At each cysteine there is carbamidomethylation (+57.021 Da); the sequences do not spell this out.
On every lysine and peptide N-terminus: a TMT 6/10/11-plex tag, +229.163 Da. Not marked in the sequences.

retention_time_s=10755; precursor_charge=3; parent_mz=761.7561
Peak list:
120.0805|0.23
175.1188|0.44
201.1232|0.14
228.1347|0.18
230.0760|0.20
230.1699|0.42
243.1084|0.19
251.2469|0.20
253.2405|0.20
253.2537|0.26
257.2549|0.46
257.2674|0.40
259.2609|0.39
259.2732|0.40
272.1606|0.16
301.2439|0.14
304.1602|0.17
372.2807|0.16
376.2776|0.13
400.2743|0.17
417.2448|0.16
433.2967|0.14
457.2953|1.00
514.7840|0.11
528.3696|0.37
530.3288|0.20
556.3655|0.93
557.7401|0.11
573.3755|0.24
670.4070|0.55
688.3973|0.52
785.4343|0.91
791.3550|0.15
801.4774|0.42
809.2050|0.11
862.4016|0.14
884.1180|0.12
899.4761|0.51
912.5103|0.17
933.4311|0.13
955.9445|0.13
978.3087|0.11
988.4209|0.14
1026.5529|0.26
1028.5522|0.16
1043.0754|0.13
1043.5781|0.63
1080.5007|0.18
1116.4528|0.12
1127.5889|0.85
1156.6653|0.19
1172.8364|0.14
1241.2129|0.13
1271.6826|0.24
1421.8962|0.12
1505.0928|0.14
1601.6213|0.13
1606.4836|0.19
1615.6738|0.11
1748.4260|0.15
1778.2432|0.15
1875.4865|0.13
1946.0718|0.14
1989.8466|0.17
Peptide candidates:
1) GIGVNDNLDINQLSALIER: 99%
Chemical formula: C95[13C]4H168N27[15N]O33 | Precursor error: +1.4 ppm | Matched intensity: 60% | Bond coverage: 15 of 18 | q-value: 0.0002 | Species: Mytilus galloprovincialis | Observed mass: 2282.246 Da | Residues whose order the peaks leave open: G1-I2, N11-Q12, S14-A15
Assigned peaks:
- 175.1188: y1
- 201.1232: LS internal
- 228.1347: NL internal
- 230.0760: ND internal
- 230.1699: whole tag
- 243.1084: NQ internal
- 272.1606: LSA internal
- 304.1602: y2
- 372.2807: a2
- 400.2743: b2
- 417.2448: y3
- 457.2953: b3
- 528.3696: a4
- 530.3288: y4
- 556.3655: b4
- 670.4070: b5
- 688.3973: y6
- 785.4343: b6
- 801.4774: y7
- 899.4761: b7
- 912.5103: y8-NH3
- 1026.5529: y9-NH3
- 1043.5781: y9
- 1127.5889: b9
- 1156.6653: y10
- 1271.6826: y11

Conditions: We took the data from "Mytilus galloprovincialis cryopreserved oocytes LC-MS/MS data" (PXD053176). In terms of species, the sample is from Mytilus galloprovincialis. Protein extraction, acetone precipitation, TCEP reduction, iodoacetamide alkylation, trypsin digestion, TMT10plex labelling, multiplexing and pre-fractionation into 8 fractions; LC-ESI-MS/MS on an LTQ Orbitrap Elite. Sample details: material: oocytes; multiplexed conditions: seawater control, DMSO 1.5 M, ethylene glycol 1.5 M, each cryoprotectant with flash freezing or monitored slow freezing; fraction: 5. Protein cleavage by trypsin. The measurements were made on LTQ Orbitrap Elite.